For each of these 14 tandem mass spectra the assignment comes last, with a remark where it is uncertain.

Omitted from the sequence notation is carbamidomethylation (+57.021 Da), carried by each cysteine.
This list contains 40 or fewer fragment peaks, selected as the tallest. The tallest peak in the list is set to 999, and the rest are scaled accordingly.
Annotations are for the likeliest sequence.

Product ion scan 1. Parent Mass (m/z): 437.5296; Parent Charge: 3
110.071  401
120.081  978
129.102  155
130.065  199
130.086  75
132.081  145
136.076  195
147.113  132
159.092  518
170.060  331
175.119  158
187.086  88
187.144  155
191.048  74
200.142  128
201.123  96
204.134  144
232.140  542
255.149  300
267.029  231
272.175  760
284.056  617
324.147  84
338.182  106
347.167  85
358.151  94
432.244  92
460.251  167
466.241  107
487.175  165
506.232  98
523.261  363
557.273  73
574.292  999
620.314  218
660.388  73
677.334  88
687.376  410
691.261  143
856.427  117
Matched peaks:
mz,ion
175.119,y1 +R
338.182,y2 +Y
466.241,y3 +Q
523.261,y4 +G
620.314,y5 +P
677.334,y6 +G
487.175,b3 +M[Oxidation]W[Oxidation]H
691.261,b5 +FG
506.232,y4-NH3
110.071,imm H
120.081,imm F
136.076,imm Y
159.092,imm W
ID: M[Oxidation]W[Oxidation]HFGPGQYR (55%) / M[Oxidation]WH[Oxidation]FGPGQYR (10%) / MW[Oxidation]H[Oxidation]FGPGQYR (10%)
The doubt is over which residue is modified.

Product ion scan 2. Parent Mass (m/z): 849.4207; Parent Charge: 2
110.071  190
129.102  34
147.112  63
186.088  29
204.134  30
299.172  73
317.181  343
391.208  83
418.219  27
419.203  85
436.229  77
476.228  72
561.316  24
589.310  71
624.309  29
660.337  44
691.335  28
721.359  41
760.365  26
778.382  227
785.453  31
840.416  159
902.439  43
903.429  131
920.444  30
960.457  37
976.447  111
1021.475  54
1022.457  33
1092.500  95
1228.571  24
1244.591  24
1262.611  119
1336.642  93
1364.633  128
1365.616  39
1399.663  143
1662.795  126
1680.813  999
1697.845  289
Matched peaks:
mz,ion
147.112,y1 +K
204.134,y2 +G
317.181,y3 +P[Oxidation]
624.309,y6 +P[Oxidation]GH
721.359,y7 +P
778.382,y8 +G
1021.475,y11 +GAD
1092.500,y12 +A
1262.611,y14 +GL
1399.663,y15 +H
186.088,b2 +QG
299.172,b3 +L
436.229,b4 +H
920.444,b10
1244.591,b14
691.335,b15(2+) +H
129.102,y1-H2O
418.219,b4-H2O
419.203,b4-NH3
476.228,b5-NH3
589.310,b6-NH3
660.337,b7-NH3
902.439,b10-H2O
903.429,b10-NH3
960.457,b11-NH3
1364.633,b15-NH3
840.416,parent-H2O(2+)
110.071,imm H
ID: QGLHGLAGADGPP[Oxidation]GHP[Oxidation]GK (70%)

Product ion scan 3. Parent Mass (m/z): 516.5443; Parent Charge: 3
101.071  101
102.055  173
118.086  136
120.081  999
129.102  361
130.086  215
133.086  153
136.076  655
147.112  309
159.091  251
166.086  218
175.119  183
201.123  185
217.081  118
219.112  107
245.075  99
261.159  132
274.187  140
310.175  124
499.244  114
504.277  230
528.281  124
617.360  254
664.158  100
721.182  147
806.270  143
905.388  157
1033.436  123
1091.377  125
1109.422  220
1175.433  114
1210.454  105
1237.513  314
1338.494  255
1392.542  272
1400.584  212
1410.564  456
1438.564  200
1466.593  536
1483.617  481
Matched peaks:
mz,ion
147.112,y1 +K
310.175,y2 +Y
528.281,y4 +AF
1237.513,y10
1400.584,y11 +Y
664.158,b5
721.182,b6 +G
1091.377,b9 +LWA
129.102,y1-H2O
130.086,y1-NH3
102.055,imm E
120.081,imm F
136.076,imm Y
159.091,imm W
ID: M[Oxidation]YGEEGLWAFYK, carrying a calcium ion in place of two protons (+37.947 Da) at an undetermined site (90%)
Protein match: Solute carrier family 25 member 3 (slc25a3b, Q7ZV45)
Protein positions: 201-212
Organism: Danio rerio

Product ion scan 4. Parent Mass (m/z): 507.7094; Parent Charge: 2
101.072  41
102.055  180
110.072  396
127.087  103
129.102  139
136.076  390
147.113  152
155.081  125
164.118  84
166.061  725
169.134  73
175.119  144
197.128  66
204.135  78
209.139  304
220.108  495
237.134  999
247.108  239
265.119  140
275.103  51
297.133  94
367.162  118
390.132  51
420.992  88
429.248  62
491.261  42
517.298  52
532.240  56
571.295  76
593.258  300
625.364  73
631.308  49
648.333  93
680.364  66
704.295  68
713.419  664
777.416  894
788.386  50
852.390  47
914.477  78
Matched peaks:
mz,ion
147.113,y1 +K
204.135,y2 +G
367.162,y3 +M[Dioxidation]
593.258,y5 +PE
297.133,y5(2+)
129.102,y1-H2O
704.295,y6-H2O
275.103,b2-H2O
102.055,a1
265.119,a2
136.076,imm Y
ID: EYEPEM[Dioxidation]GK (75%)

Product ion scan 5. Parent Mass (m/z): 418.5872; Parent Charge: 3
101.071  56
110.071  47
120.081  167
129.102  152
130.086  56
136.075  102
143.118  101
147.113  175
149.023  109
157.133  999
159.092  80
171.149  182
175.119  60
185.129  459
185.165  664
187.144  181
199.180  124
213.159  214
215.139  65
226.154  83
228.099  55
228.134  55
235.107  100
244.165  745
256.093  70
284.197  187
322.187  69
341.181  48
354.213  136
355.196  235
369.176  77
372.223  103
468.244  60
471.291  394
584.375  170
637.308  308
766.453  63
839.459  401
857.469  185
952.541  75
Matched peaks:
mz,ion
147.113,y1 +K
244.165,y2 +P
372.223,y3 +Q
471.291,y4 +V
584.375,y5 +L
857.469,y8 +N[Deamidated]GT
185.129,b2 +AL
284.197,b3 +V
129.102,y1-H2O
130.086,y1-NH3
226.154,y2-H2O
354.213,y3-H2O
355.196,y3-NH3
839.459,y8-H2O
952.541,y9-H2O
157.133,a2
185.165,internal-LV-CO
187.144,internal-TL-CO
213.159,internal-LV
215.139,internal-TL
228.134,internal-VQ
101.071,imm Q
ID: ALVLN[Deamidated]GTLVQPK (98%)
Precursor error: +0.5 ppm
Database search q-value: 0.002

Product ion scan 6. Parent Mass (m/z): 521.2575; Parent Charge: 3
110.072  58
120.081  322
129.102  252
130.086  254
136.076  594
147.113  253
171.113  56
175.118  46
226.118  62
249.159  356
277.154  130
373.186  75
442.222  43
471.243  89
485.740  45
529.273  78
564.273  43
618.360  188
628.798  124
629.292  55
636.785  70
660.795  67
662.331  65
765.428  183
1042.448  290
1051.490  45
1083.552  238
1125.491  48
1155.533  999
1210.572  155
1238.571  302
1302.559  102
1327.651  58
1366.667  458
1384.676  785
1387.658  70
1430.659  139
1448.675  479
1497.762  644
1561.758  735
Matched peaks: none
ID: no reliable match

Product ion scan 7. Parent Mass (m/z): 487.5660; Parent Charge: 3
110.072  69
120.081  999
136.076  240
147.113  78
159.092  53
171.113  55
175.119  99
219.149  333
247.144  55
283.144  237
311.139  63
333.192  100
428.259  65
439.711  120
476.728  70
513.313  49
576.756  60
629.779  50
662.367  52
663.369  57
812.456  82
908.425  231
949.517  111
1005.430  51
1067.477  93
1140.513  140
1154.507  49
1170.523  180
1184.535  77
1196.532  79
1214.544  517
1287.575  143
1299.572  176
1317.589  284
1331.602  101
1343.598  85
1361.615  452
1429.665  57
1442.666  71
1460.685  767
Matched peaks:
mz,ion
175.119,y1 +R
428.259,y4 +PVG
1067.477,y11
1214.544,y12 +F
1361.615,y13 +F
247.144,b2 +VF
1196.532,y12-H2O
1343.598,y13-H2O
219.149,a2
1460.685,parent
120.081,imm F
ID: VFFDLTAGGSPVGR and a calcium ion in place of two protons (+37.947 Da), position not fixed by the fragments (30%)

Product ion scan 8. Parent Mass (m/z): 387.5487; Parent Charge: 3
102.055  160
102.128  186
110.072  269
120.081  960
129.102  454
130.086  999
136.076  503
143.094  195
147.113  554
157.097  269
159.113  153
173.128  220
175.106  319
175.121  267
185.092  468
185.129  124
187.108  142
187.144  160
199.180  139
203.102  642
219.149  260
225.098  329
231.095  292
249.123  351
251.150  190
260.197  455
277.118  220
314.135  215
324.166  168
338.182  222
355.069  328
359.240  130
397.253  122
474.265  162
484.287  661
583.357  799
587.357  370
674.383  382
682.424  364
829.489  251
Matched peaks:
mz,ion
147.113,y1 +K
260.197,y2 +L
397.253,y3 +H
484.287,y4 +S
583.357,y5 +V
682.424,y6 +V
829.489,y7 +F
203.102,b2 +TT
129.102,y1-H2O
130.086,y1-NH3
185.092,b2-H2O
314.135,b3-H2O
175.106,a2
159.113,internal-VS-CO
187.108,internal-VS
225.098,internal-SH
231.095,internal-TE
249.123,internal-EF-CO
251.150,internal-HL
277.118,internal-EF
324.166,internal-VSH
338.182,internal-SHL
102.055,imm E
110.072,imm H
120.081,imm F
ID: TTEFVVSHLK (99%)
Precursor error: +0.5 ppm
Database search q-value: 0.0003
Protein match: Titin isoform X1 (ttn.2, A0AC58GHF7)
Protein positions: 25922-25931
Organism: Danio rerio

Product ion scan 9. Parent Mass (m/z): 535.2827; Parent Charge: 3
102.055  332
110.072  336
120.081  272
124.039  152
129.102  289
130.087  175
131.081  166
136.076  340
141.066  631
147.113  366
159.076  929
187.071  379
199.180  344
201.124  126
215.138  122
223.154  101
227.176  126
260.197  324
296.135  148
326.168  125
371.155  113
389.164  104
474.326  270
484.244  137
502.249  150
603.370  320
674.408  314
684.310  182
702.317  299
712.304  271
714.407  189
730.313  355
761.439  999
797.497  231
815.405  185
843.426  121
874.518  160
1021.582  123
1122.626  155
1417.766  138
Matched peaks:
mz,ion
147.113,y1 +K
260.197,y2 +I
474.326,y4 +TL
603.370,y5 +E
674.408,y6 +A
761.439,y7 +S
874.518,y8 +I
1021.582,y9 +F
1122.626,y10 +T
1417.766,y13 +GTH
187.071,b2 +GE
730.313,b7
129.102,y1-H2O
130.087,y1-NH3
712.304,b7-H2O
159.076,a2
702.317,a7
199.180,internal-LI-CO
201.124,internal-IS
215.138,internal-TL
227.176,internal-LI
296.135,internal-GTH
389.164,internal-SAET
102.055,imm E
110.072,imm H
120.081,imm F
ID: GEGTHTFISAETLIK (75%)

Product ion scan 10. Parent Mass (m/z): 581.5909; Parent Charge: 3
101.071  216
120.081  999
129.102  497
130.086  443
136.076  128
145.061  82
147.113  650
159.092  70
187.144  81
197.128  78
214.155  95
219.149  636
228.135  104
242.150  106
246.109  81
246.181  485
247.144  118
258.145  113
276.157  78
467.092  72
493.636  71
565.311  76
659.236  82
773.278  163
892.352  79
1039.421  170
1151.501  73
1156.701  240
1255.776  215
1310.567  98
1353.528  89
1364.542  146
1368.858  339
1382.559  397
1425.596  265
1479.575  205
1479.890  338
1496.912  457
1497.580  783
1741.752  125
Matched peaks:
mz,ion
147.113,y1 +K
246.181,y2 +V
145.061,b2 +SG
246.109,b3 +T
659.236,b6 +IFD[Cation:Ca]
773.278,b7 +N
1382.559,b12
1497.580,b13 +D
129.102,y1-H2O
130.086,y1-NH3
1364.542,b12-H2O
1479.575,b13-H2O
120.081,imm F
ID: SGTIFDNFFISDDVK plus a calcium ion in place of two protons (+37.947 Da), site not determined (90%)
Protein match: Calreticulin (calr3b, A0A0R4IL29)
Protein positions: 324-338
Organism: Danio rerio

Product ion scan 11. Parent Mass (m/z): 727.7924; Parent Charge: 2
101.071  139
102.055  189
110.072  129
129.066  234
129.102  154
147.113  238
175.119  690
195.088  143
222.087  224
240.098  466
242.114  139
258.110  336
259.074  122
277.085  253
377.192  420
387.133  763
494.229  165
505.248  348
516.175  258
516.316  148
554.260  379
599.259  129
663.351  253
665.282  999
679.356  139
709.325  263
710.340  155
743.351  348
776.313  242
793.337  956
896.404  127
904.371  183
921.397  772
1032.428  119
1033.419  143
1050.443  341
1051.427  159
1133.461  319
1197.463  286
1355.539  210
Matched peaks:
mz,ion
175.119,y1 +R
377.192,y2 +W[Oxidation]
505.248,y3 +Q
665.282,y4 +C
793.337,y5 +Q
921.397,y6 +Q
1050.443,y7 +E
1197.463,y8 +M[Oxidation]
258.110,b2 +EQ
776.313,y5-NH3
904.371,y6-NH3
1032.428,y7-H2O
1033.419,y7-NH3
240.098,b2-H2O
387.133,b3-H2O
516.175,b4-H2O
102.055,a1
259.074,internal-M[Oxidation]E-H2O
277.085,internal-M[Oxidation]E
101.071,imm Q
ID: EQM[Oxidation]EQQCQW[Oxidation]R (90%)
Precursor error: -0.8 ppm
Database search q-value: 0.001
Protein match: Beta-crystallin A2 (cryba2a, Q6IQU2)
Protein positions: 5-14
Organism: Danio rerio

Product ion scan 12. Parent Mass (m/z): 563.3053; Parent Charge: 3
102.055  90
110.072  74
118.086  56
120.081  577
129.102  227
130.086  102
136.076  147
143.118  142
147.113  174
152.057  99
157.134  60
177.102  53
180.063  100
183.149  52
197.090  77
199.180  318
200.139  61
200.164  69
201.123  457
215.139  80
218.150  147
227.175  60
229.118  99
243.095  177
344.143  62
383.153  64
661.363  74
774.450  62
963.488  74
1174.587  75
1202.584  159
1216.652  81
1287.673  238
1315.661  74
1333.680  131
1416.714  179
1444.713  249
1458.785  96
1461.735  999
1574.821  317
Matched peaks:
mz,ion
147.113,y1 +K
218.150,y2 +A
1216.652,y11
1458.785,y13 +EL
229.118,b2 +DI
129.102,y1-H2O
130.086,y1-NH3
200.139,y2-H2O
201.123,a2
102.055,imm E
ID: DIELASDLRIDLDAK as its M+1 isotope (80%)

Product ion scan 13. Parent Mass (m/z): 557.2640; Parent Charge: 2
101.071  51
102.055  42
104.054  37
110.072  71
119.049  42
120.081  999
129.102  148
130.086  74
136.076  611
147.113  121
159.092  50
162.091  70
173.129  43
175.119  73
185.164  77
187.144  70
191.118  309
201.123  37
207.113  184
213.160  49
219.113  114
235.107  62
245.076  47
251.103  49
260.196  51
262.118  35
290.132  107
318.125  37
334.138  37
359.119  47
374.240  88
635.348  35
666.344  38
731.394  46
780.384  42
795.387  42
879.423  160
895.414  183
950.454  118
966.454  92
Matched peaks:
mz,ion
147.113,y1 +K
666.344,y6
795.387,y7 +E
318.125,b2 +MW
129.102,y1-H2O
130.086,y1-NH3
731.394,y7-CH4SO
290.132,a2
102.055,imm E
104.054,imm M
159.092,imm W
ID: MWEISAM[Oxidation]TK as its M+1 isotope (35%) / FSGEEVGFNK (25%)
Another sequence also explains some of the peaks.

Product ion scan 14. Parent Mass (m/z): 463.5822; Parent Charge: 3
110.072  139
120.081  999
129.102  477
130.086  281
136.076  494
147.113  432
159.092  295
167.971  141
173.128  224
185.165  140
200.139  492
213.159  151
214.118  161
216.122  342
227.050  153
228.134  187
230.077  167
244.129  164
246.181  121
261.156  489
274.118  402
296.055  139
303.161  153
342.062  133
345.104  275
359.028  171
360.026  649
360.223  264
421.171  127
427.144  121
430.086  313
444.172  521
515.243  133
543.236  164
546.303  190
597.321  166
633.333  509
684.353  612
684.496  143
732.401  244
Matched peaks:
mz,ion
147.113,y1 +K
246.181,y2 +V
597.321,y5 +SYT
684.353,y6 +S
228.134,b2 +NI
129.102,y1-H2O
130.086,y1-NH3
200.139,a2
120.081,imm F
136.076,imm Y
ID: NIFGSAISSYTVK as its M+2 isotope (90%)
Protein match: Wu:fc21g02 isoform X1 (wu:fc41f10, A0A8M2B733)
Protein positions: 112-124
Organism: Danio rerio
Probably mixed in: VNDDVIVSWVNK, charge 3, m/z 463.25; its peaks: b2 214.118, y2 261.156, y3 360.223, b4 444.172, b5 543.236, y4 546.303, y5 633.333, y6 732.401

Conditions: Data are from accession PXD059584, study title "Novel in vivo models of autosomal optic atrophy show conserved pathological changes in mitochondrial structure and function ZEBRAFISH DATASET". Taxon: Danio rerio. The study tests how loss of Opa1, the gene behind autosomal optic atrophy, affects mitochondrial proteins in vivo, using zebrafish opa1 crispant larvae. Heads of opa1 crispant and buffer-injected control larvae at about 123 hours post fertilisation were compared by label-free proteomics. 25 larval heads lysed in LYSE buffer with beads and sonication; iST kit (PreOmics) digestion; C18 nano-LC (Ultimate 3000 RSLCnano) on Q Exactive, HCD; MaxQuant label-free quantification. The digest was prepared with trypsin. The peptides were measured on Q Exactive. Fragment m/z values are singly charged equivalents where a charge could be assigned, and as recorded otherwise.